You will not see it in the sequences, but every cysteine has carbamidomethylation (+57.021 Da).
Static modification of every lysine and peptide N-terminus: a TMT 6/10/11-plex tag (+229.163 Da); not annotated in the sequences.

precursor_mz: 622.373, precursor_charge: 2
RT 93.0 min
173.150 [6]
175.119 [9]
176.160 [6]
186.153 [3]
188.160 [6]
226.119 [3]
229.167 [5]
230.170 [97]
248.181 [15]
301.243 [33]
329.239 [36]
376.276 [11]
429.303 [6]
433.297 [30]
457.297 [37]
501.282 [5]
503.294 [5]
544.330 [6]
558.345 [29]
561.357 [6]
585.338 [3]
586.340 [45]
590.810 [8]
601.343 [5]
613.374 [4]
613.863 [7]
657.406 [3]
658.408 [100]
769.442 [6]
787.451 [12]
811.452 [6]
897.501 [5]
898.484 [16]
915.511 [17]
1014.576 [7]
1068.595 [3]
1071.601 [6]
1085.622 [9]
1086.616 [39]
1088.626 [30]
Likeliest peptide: VQEPQGK
Confidence: 0.99
Formula: C49[13C]8H96N12[15N]2O16
Backbone bonds with an ion: 6 of 6
Taxon: Homo sapiens
Precursor neutral mass: 1242.731 Da
Annotated peaks: 226.12 is internal-PQ, 230.17 is whole tag, 301.24 is a1+, 329.24 is b1+, 376.28 is y1+, 429.30 is a2+, 433.30 is y2+, 457.30 is b2+, 544.33 is y3-NH3+, 558.35 is a3+, 561.36 is y3+, 586.34 is b3+, 613.37 is precursor-H2O++, 613.86 is precursor-NH3++, 658.41 is y4+, 769.44 is y5-H2O+, 787.45 is y5+, 811.45 is b5+, 897.50 is y6-H2O+, 898.48 is y6-NH3+, 915.51 is y6+

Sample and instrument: Organism of origin: Homo sapiens. Sample conditions: material: lung tissue; clinical group: never-smoker lung adenocarcinoma without EGFR or ALK alteration; extract: tryptic peptides, high-pH reversed-phase fraction, global proteome; fraction: 12. Digestion protease: trypsin. Fragment spectra were generated by HCD and measured on Q Exactive.